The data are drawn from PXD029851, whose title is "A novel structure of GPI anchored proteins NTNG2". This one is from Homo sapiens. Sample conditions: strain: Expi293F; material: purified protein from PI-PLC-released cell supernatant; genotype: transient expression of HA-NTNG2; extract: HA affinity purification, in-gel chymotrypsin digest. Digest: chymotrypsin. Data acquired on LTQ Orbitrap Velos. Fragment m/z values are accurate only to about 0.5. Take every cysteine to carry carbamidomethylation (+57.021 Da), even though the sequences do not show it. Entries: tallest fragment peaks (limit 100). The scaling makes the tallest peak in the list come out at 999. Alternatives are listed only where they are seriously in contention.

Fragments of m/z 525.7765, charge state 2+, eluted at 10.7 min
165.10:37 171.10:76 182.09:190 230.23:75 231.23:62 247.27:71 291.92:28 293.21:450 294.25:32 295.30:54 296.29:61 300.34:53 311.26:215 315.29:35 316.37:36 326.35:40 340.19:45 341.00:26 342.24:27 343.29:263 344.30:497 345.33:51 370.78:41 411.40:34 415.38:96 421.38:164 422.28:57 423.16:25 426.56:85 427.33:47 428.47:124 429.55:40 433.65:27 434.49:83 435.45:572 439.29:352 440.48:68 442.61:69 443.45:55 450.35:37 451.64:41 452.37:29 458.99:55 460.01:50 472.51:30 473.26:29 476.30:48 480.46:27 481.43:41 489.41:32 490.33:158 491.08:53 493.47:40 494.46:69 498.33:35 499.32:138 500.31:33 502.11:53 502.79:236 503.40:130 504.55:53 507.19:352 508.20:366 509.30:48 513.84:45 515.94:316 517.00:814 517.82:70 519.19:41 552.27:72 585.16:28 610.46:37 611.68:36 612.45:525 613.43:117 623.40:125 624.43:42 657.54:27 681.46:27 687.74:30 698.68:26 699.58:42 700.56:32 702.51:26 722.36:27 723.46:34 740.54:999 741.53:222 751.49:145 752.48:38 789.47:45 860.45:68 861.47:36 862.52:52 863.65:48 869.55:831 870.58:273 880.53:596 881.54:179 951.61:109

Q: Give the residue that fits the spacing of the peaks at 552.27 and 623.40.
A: Gap: 71.13 | Match: alanine (A) | Residue mass: 71.04

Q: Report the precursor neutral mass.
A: 1049.538 Da, where the mass equals 2 times (m/z − 1.00728).

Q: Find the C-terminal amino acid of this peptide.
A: That is tyrosine (Y).

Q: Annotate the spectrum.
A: y1+ = 182.09, y2+ = 311.26, y3+ = 439.29, y4+ = 552.27, y5+ = 623.40, y6+ = 751.49, y7+ = 880.53, y8+ = 951.61, b2+ = 171.10, b4+ = 428.47, b5+ = 499.32, b6+ = 612.45, b7+ = 740.54, b8+ = 869.55, b8++ = 435.45, y2-H2O+ = 293.21, y7-H2O+ = 862.52, b4-NH3+ = 411.40, b5-H2O+ = 481.43, b7-NH3+ = 723.46, parent-H2O++ = 517.00, b4+ M+1 = 429.55, y3+ M+1 = 440.48, b5+ M+1 = 500.31, b6+ M+1 = 613.43, y5+ M+1 = 624.43, b7+ M+1 = 741.53, y6+ M+1 = 752.48, b8+ M+1 = 870.58, y7+ M+1 = 881.54

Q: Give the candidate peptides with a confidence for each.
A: VAEKALQEY (prob. 99%)

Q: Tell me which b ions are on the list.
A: b2, b4, b5, b6, b7 and b8.

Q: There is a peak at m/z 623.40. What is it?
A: For m/z 623.40, the assignment is y5+: the last 5 residues (ALQEY), charge 1+.

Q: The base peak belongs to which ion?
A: m/z 740.54 is labelled b7+, which refers to the first 7 residues (VAEKALQ), charge 1+.